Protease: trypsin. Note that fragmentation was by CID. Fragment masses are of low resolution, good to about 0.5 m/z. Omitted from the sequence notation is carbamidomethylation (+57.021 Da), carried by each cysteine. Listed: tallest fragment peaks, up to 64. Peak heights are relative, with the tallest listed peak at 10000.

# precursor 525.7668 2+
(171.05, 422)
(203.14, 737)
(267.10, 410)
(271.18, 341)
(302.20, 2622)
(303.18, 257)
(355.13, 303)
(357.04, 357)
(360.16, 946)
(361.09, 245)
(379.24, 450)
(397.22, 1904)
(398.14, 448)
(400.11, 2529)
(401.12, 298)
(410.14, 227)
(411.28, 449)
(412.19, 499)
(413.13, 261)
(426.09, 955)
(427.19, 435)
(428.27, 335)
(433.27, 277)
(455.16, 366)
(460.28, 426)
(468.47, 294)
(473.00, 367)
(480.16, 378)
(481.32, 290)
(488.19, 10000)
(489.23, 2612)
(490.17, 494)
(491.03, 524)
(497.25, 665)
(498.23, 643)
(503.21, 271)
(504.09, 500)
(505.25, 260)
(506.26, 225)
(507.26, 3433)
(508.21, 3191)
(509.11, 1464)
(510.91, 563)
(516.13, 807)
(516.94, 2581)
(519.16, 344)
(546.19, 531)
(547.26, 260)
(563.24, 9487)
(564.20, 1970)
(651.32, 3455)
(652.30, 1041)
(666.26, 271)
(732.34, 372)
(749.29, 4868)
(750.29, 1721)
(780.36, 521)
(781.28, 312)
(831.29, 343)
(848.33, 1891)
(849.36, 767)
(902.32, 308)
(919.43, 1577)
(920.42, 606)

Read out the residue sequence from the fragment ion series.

Precursor m/z 525.7668 at 2+ works out to 1049.519 Da neutral mass.

In the y series, reading runs from the C-terminus and begins at water plus a proton (19.018):
y2 203.14: +184.12 = a gap that could be A + L/I, or P + S
y3 302.20: +99.06 = V
y4 488.19: +185.99 = W
y5 651.32: +163.13 = Y
y6 780.36: +129.04 = E
Final y -> MH+: 270.17 = a gap that could be N + R

b ions read from the N-terminal end; the starting point is a proton (1.007):
b ion 271.18: +270.17 = a gap that could be N + R
b ion 400.11: +128.93 = E
b ion 563.24: +163.13 = Y
b ion 749.29: +186.05 = W
b ion 848.33: +99.04 = V
b ion 919.43: +71.10 = A
From the final b ion to the whole peptide (MH+ minus water): 113.09 = L/I

Partial sequence: {270.17}EYWVAL. Leu and Ile weigh the same, so both are written L.

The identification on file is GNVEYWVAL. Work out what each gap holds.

270.17 Da is GNV, whose residues add up to 270.133.
Peptide mass: 1049.518 Da (calculated).

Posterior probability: 99%
Peak annotations: 203.14 (y2); 271.18 (b3); 302.20 (y3); 400.11 (b4); 401.12 (b4 13C); 488.19 (y4); 489.23 (y4 13C); 516.94 (parent-H2O++); 546.19 (b5-NH3); 547.26 (b5-NH3 13C); 563.24 (b5); 564.20 (b5 13C); 651.32 (y5); 652.30 (y5 13C); 732.34 (b6-NH3); 749.29 (b6); 750.29 (b6 13C); 780.36 (y6); 781.28 (y6 13C); 831.29 (b7-NH3); 848.33 (b7); 849.36 (b7 13C); 902.32 (b8-NH3); 919.43 (b8); 920.42 (b8 13C)